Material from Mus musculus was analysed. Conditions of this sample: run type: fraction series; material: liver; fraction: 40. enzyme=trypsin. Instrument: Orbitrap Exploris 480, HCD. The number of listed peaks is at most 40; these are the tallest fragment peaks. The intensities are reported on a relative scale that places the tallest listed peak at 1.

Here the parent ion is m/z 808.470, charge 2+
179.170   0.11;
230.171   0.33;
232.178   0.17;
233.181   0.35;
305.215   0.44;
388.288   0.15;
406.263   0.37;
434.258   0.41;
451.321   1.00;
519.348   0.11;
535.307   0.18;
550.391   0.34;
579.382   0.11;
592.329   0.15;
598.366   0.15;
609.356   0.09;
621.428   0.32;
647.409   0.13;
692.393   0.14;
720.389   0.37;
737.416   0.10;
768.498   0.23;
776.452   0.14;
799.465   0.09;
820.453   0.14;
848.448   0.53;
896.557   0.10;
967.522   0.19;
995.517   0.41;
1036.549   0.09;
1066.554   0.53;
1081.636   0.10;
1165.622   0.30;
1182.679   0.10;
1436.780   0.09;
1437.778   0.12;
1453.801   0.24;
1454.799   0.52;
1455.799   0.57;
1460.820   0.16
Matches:
#1 [TMTpro]-ETGQQFAVK[TMTpro] - 99%
Calculated mass: 1614.9227 Da; Share of listed intensity explained: 63%; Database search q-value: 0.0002; Source protein: Peripheral plasma membrane protein CASK (Cask, O70589); Protein positions: 33-41; Measured neutral mass: 1614.925 Da; Residues the ladder does not order: none
Assignments: tag ion (305.215), a1 (406.263), b1 (434.258), y1 (451.321), b2 (535.307), y2 (550.391), b3 (592.329), y3 (621.428), a4 (692.393), b4 (720.389), y4 (768.498), precursor-H2O^2 (799.465), a5 (820.453), b5 (848.448), y5 (896.557), a6 (967.522), b6 (995.517), b7 (1066.554), y7 (1081.636), b8 (1165.622), y8 (1182.679)